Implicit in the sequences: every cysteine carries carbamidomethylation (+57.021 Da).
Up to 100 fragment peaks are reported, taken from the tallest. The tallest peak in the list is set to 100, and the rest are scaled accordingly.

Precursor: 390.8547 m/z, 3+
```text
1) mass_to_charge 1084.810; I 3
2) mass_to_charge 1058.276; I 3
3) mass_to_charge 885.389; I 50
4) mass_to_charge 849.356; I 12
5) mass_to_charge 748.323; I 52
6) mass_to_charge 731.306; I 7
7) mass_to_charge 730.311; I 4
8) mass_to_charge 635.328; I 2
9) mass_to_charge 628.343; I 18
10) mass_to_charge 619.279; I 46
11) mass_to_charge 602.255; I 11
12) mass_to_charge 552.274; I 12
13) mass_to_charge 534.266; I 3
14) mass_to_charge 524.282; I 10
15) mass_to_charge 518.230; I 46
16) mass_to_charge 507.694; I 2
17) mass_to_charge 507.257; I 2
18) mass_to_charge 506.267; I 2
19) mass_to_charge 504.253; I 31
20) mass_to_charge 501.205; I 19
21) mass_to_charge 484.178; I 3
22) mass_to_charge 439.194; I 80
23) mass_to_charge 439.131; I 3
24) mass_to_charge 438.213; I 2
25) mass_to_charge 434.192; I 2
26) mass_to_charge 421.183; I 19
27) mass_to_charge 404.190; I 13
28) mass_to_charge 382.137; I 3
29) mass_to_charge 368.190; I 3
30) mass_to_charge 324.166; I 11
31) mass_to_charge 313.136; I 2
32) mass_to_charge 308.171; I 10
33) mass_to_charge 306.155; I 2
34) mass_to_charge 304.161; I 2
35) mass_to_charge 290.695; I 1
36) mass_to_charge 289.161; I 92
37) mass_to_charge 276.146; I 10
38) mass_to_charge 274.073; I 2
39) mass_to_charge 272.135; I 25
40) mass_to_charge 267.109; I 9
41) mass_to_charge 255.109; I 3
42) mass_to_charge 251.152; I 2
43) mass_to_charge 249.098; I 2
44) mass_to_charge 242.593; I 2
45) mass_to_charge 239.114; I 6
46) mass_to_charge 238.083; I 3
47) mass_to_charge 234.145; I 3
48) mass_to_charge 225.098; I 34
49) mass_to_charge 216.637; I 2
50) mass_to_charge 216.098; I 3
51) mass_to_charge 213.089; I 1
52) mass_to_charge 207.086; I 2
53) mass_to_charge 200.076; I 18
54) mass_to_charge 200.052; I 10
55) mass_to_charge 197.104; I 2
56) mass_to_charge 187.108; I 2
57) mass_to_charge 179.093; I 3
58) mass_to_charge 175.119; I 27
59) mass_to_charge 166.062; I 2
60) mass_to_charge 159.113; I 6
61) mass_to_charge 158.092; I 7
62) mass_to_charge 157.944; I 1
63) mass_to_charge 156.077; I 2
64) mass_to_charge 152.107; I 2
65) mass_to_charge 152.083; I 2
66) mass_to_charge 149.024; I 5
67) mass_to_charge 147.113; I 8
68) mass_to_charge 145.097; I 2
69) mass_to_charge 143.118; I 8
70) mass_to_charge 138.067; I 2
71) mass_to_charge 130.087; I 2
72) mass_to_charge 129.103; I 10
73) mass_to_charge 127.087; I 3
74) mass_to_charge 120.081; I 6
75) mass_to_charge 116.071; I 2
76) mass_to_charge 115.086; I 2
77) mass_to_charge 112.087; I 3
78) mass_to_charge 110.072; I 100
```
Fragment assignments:
110.072	H immonium
289.161	y2
439.194	b4
518.230	y4
619.279	y5
225.098	b2
175.119	y1
272.135	y2-NH3
501.205	y4-NH3
421.183	b4-H2O
404.190	y3
552.274	b5
324.166	b3
602.255	y5-NH3
524.282	a5
158.092	y1-NH3
159.113	int. SV-CO
534.266	b5-H2O
216.098	int. TN
112.087	R-NH3 immonium
187.108	int. SV
197.104	a2
306.155	b3-H2O
207.086	b2-H2O
Proposed sequence: HSVDLTNDNR, firm
Mods: none
Formula: C46H75N17O19
Monoisotopic mass: 1169.5425 Da
Mass error: -0.2 ppm
From protein: Uncharacterized protein LOC408695 (LOC408695, A0A7M7R306)
Position in protein: 98-107
Taxon: Apis mellifera
Precursor neutral mass: 1169.542 Da

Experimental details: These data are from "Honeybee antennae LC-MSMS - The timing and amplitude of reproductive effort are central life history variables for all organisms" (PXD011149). Taxonomy: Apis mellifera. Peptides were produced with trypsin as the protease. Instrument: Q Exactive.